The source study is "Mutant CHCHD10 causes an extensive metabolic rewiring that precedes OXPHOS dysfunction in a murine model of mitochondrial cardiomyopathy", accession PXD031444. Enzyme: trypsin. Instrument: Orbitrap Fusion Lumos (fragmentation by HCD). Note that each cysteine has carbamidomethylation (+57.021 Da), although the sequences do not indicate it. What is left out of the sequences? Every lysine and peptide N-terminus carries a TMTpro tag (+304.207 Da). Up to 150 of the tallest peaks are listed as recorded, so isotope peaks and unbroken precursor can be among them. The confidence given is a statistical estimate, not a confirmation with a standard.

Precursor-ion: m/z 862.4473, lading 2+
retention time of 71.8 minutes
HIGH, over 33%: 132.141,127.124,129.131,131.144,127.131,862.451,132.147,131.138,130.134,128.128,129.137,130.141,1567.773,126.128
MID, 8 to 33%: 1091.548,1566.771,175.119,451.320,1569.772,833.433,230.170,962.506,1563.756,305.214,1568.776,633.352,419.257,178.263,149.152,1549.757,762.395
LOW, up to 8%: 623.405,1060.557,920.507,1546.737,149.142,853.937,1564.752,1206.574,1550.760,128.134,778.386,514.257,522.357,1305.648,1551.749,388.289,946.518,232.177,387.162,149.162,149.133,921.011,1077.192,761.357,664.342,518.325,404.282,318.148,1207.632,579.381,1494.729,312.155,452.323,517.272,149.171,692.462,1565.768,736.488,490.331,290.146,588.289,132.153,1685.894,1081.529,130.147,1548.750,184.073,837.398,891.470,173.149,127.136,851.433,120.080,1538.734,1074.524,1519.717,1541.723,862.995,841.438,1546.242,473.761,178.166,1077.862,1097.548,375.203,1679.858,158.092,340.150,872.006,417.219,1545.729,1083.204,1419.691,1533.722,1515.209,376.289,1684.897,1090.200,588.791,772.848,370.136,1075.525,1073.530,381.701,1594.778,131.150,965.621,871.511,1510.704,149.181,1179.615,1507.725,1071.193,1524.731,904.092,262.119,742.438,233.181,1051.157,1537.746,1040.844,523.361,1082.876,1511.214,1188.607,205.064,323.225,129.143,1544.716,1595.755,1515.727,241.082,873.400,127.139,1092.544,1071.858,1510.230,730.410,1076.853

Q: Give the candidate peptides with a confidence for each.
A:
#1 NVDEAINFINDR | 0.90

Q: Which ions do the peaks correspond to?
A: 120.080 is immonium F, 126.128 is tag reporter, 127.124 is tag reporter, 127.131 is tag reporter, 127.136 is tag reporter, 127.139 is tag reporter, 128.128 is tag reporter, 128.134 is tag reporter, 129.131 is tag reporter, 129.137 is tag reporter, 129.143 is tag reporter, 130.134 is tag reporter, 130.141 is tag reporter, 130.147 is tag reporter, 131.138 is tag reporter, 131.144 is tag reporter, 131.150 is tag reporter, 132.141 is tag reporter, 132.147 is tag reporter, 132.153 is tag reporter, 158.092 is y1-NH3, 175.119 is y1, 290.146 is y2, 305.214 is intact tag, 375.203 is int INF, 387.162 is y3-NH3, 419.257 is b1, 490.331 is a2, 517.272 is y4, 518.325 is b2, 633.352 is b3, 664.342 is y5, 761.357 is y6-NH3, 762.395 is b4, 778.386 is y6, 833.433 is b5, 853.937 is parent-NH3(2+), 862.451 is parent(2+), 891.470 is y7, 946.518 is b6, 962.506 is y8, 1060.557 is b7, 1073.530 is y9-H2O, 1074.524 is y9-NH3, 1075.525 is y9-NH3+i, 1091.548 is y9, 1092.544 is y9+i, 1206.574 is y10, 1207.632 is b8, 1305.648 is y11

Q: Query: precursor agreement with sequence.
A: Calculation gives m/z 862.4504, hence an error of -3.5 ppm.

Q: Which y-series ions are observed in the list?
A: y1, y2, y4, y5, y6, y7, y8, y9, y10 and y11.

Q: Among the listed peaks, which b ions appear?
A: b1, b2, b3, b4, b5, b6, b7 and b8.